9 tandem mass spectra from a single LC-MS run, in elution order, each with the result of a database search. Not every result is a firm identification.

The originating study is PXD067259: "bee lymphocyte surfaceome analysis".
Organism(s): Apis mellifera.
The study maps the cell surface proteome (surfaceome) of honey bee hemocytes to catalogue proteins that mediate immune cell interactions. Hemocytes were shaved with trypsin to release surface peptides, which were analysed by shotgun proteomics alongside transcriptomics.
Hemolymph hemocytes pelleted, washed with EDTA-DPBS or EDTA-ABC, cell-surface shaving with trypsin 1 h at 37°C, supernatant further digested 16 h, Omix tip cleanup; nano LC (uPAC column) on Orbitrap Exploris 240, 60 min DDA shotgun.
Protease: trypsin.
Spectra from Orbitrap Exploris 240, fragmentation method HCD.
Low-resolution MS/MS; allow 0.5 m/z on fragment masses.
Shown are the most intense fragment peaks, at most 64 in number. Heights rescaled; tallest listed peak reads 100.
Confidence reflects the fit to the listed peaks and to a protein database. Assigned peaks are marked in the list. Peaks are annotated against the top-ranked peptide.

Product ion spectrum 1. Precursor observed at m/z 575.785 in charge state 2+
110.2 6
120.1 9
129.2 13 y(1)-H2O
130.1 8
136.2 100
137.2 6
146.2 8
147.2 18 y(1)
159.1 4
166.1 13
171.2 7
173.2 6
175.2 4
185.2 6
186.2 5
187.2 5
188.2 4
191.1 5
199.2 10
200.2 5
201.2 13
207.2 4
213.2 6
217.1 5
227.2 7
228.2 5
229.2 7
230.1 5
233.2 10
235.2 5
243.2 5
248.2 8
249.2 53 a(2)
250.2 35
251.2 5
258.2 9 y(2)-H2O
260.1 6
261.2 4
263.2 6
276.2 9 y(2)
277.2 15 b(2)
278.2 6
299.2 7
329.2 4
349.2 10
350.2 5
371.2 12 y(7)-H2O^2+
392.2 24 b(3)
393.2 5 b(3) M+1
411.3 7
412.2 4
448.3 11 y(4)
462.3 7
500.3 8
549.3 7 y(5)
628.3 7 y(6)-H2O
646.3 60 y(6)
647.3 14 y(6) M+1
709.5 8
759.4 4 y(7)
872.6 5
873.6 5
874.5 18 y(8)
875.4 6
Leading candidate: YIDIPTGDEK (99%)
Peptide ends: one end was not made by the enzyme

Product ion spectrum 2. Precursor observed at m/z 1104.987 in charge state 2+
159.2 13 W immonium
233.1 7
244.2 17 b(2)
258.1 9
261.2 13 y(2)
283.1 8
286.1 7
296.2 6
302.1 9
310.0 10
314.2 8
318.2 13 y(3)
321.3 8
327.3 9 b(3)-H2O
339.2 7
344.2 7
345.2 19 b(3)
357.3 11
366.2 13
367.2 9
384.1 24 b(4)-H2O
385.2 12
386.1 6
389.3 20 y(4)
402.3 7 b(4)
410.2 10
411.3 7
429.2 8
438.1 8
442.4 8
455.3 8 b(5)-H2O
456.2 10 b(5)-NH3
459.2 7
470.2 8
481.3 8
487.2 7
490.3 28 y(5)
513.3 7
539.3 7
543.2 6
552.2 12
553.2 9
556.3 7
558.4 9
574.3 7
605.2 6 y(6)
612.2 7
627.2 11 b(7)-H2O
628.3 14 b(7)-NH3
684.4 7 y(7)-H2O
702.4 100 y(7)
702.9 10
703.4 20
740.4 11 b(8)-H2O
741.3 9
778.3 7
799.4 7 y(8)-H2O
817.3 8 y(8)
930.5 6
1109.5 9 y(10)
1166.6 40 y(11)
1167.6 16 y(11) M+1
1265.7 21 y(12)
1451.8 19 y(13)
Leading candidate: ENTGADGIWVGYEDPDTAGNK (99%)
Peptide ends: one end was not made by the enzyme

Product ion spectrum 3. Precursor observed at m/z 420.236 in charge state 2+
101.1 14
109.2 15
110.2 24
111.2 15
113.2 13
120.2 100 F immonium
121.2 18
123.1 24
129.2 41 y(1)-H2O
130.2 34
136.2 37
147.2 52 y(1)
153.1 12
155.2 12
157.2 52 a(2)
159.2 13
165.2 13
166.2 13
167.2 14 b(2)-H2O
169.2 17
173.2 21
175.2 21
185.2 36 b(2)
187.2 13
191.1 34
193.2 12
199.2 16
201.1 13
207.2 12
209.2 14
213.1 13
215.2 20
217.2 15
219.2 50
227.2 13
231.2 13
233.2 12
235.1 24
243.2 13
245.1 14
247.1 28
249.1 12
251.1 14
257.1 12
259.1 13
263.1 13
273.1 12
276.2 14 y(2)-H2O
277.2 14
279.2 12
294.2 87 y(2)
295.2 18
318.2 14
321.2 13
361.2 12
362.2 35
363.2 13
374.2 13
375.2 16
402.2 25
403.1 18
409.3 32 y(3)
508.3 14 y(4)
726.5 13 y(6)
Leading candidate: IAFVDFK (99%)
Peptide ends: one end was not made by the enzyme

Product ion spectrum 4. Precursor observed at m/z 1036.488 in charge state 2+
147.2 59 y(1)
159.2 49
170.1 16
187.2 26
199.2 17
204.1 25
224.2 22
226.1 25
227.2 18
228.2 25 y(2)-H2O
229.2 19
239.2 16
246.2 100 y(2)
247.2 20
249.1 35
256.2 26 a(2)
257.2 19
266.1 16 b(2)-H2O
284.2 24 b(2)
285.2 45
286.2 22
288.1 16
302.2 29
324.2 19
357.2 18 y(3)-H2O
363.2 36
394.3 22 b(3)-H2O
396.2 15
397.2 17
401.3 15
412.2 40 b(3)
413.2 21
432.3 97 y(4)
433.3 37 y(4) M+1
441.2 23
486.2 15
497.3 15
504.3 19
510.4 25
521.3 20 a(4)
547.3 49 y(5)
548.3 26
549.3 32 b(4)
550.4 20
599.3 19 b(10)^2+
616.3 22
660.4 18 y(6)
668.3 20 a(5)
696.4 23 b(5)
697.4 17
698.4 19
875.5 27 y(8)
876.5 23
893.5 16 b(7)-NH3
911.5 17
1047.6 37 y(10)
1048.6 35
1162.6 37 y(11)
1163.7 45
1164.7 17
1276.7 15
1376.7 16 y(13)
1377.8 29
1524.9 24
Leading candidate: WPQHFTLN[Deamidated]GDTNIDGEVK (90%)

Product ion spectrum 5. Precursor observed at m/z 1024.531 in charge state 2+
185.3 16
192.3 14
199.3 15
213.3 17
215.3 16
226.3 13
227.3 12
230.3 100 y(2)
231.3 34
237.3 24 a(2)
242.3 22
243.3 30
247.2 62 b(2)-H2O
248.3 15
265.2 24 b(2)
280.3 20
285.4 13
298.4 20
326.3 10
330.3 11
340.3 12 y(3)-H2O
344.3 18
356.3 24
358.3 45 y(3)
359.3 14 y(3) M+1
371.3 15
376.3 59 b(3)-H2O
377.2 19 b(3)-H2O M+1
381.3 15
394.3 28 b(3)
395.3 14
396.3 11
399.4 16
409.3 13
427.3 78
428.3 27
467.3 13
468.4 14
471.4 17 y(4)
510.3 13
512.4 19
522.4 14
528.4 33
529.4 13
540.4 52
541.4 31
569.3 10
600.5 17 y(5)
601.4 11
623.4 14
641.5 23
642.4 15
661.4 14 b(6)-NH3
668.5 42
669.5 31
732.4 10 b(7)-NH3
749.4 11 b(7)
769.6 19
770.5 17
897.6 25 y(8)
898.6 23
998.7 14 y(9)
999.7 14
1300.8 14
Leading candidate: YTELGNATSITPSIELKPN (99%)
Peptide ends: one end was not made by the enzyme

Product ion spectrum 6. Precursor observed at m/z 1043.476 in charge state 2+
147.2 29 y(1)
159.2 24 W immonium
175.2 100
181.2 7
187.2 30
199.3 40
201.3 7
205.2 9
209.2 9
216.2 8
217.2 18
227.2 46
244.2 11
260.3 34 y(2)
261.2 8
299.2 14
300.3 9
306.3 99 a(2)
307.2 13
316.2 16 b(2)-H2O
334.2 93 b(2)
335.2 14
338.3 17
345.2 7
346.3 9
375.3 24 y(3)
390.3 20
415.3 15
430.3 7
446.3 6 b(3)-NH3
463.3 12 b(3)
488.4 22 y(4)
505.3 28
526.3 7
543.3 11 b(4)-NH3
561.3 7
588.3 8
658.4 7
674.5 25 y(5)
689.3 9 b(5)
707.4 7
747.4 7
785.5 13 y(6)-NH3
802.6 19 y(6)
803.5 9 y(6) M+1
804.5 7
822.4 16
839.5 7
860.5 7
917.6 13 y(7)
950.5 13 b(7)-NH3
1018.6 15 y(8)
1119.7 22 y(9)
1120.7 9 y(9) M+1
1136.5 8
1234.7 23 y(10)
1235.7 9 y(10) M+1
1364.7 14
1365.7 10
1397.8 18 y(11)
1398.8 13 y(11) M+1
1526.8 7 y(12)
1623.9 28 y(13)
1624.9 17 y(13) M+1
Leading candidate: FWEPEYDTTDQWLDIK (99%)
Peptide ends: one end was not made by the enzyme

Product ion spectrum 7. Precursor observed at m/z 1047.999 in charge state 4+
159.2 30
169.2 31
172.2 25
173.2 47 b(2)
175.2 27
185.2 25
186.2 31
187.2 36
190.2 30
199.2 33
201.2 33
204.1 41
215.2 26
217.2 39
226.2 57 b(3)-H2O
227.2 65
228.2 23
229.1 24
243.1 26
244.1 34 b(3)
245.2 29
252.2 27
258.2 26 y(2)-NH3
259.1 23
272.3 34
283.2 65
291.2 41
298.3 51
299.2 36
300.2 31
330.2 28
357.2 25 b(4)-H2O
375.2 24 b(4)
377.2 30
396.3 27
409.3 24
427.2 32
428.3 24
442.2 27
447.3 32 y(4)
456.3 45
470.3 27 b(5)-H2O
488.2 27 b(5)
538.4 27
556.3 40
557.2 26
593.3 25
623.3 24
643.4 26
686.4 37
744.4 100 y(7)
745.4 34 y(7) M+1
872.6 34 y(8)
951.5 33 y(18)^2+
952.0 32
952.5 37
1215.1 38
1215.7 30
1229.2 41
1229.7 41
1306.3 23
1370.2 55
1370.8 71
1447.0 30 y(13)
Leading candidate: ATAMIDNFFSEPEAEESTLTTPTAADGQLEFKPAETAQK via the M+2 peak (60%)

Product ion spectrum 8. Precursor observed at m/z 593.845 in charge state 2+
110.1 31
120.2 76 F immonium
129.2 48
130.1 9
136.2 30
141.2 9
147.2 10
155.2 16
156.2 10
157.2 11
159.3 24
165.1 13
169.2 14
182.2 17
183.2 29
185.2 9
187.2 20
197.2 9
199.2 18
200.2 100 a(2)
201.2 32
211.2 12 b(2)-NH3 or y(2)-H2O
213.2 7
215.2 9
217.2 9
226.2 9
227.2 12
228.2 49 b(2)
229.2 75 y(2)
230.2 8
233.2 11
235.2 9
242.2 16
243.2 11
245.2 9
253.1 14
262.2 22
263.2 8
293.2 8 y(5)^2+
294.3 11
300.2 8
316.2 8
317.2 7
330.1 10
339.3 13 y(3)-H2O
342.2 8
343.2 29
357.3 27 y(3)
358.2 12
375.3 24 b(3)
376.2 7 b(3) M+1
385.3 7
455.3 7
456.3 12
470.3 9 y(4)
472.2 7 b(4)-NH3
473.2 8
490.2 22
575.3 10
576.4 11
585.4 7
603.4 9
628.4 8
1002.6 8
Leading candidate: NLFNLDIKPL (99%)
Peptide ends: one end was not made by the enzyme

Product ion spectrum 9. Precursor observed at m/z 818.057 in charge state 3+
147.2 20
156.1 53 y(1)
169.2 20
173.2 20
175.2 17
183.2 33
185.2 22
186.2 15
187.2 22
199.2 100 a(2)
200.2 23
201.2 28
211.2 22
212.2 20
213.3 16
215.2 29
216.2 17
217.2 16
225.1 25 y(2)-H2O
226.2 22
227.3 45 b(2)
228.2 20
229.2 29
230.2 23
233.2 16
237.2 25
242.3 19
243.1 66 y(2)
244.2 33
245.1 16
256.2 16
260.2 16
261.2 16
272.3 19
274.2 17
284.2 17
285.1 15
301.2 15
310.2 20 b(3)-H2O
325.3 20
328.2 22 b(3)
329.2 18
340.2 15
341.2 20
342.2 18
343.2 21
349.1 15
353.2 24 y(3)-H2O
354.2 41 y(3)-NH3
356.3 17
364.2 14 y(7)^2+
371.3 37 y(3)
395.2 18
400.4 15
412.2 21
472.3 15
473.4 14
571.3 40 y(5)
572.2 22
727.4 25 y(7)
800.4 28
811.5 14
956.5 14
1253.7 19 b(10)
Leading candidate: LITYFDHFESMLNNGVSIQSH (90%)
Peptide ends: one end was not made by the enzyme